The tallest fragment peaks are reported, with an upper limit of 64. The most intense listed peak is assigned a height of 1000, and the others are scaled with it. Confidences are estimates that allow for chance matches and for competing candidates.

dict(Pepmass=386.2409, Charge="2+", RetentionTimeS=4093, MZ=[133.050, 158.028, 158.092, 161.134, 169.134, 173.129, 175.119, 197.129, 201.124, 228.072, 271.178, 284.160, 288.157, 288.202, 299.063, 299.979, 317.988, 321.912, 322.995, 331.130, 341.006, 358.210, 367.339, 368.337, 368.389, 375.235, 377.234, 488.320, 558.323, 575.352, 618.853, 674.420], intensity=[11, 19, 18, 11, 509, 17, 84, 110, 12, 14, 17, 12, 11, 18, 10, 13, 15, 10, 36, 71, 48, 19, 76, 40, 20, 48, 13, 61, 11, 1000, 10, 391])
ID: PVSLSLR (99%)
Monoisotopic mass: 770.4650 Da | Precursor mass error: +2.9 ppm | Share of listed intensity explained: 85% | Bond coverage: 6 of 6 | Protein's organism: Homo sapiens | Stretches of unproven order: none
Fragment annotation:
y1-NH3 158.092
a2 169.134
int. SL-CO 173.129
y1 175.119
b2 197.129
int. SL 201.124
y2-NH3 271.178
b3 284.160
int. SLS 288.157
y2 288.202
y3-NH3 358.210
y3 375.235
p-H2O++ 377.234
y4 488.320
y5-NH3 558.323
y5 575.352
y6 674.420

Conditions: The sample material stems from Homo sapiens. The sample was digested using trypsin. Fragmentation = HCD.